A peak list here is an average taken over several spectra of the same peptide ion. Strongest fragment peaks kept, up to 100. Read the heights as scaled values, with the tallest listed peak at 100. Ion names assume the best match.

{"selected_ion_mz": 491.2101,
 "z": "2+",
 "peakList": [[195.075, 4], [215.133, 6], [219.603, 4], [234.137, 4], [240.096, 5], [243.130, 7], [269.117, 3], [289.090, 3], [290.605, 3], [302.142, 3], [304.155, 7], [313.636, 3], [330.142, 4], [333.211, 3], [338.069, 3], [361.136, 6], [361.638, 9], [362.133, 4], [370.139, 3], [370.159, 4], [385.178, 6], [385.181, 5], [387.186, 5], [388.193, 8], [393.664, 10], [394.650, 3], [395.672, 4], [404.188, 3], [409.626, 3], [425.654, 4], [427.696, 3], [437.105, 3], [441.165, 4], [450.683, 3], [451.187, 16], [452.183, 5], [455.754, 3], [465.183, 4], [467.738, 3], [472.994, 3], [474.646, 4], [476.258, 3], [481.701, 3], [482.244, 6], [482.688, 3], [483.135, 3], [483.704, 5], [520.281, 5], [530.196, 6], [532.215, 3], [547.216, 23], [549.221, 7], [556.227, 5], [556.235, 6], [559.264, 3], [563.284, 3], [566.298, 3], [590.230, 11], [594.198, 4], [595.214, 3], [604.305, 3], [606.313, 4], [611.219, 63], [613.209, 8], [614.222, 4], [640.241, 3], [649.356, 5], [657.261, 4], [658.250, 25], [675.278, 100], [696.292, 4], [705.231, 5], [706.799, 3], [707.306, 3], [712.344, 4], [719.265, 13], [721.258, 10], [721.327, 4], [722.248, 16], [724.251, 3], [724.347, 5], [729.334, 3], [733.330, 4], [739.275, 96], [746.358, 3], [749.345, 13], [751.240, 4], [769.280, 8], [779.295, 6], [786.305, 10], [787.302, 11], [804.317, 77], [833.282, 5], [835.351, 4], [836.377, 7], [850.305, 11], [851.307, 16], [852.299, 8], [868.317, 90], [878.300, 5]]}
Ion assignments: {"215.133": "a2", "243.130": "b2", "304.155": "y2", "361.136": "y5-H2O++", "370.139": "y5++", "387.186": "y3-CH4SO", "425.654": "y6-H2O++", "437.105": "internal C(+57.02)M(+15.99)E", "451.187": "y3", "452.183": "y3 isotope", "482.688": "p-NH3++", "547.216": "y4-CH4SO", "594.198": "y4-NH3", "611.219": "y4", "675.278": "y5-CH4SO", "721.258": "y5-H2O", "722.248": "y5-NH3", "739.275": "y5", "804.317": "y6-CH4SO", "850.305": "y6-H2O", "868.317": "y6"}
Rank 1: IEQC(+57.02)M(+15.99)ER, firm, 99%
Chemical formula: C37H64N12O15S2
Explained intensity: 58%
Bonds covered: 5 of 6

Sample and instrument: Sample origin: Zea mays. Method used for fragmentation: CID.